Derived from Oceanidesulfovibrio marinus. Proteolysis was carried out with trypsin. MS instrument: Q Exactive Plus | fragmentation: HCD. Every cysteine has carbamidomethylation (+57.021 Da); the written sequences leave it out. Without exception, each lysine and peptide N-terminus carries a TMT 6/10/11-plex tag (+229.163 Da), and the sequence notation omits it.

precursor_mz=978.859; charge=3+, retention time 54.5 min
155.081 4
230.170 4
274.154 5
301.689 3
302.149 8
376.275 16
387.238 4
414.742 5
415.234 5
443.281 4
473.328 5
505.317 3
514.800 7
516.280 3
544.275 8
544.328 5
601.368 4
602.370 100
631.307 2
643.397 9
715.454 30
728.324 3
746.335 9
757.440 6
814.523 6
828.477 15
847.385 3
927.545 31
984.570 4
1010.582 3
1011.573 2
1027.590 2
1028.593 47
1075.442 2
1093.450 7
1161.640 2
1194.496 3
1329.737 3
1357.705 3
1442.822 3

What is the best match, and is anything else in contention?
NVTVNAVTPGFIESDMTDVLPEK [99%]

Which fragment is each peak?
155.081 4 internal PG
230.170 4 cleaved tag
274.154 5 none
301.689 3 y3^2+
302.149 8 internal PGF
376.275 16 y1
387.238 4 none
414.742 5 none
415.234 5 internal PGFI
443.281 4 b2
473.328 5 none
505.317 3 y2
514.800 7 none
516.280 3 none
544.275 8 internal PGFIE
544.328 5 b3
601.368 4 none
602.370 100 y3
631.307 2 internal PGFIES
643.397 9 b4
715.454 30 y4
728.324 3 none
746.335 9 none
757.440 6 b5
814.523 6 y5
828.477 15 b6
847.385 3 none
927.545 31 b7
984.570 4 none
1010.582 3 b8-H2O
1011.573 2 b8-NH3
1027.590 2 none
1028.593 47 b8
1075.442 2 none
1093.450 7 none
1161.640 2 y8
1194.496 3 none
1329.737 3 b11
1357.705 3 none
1442.822 3 b12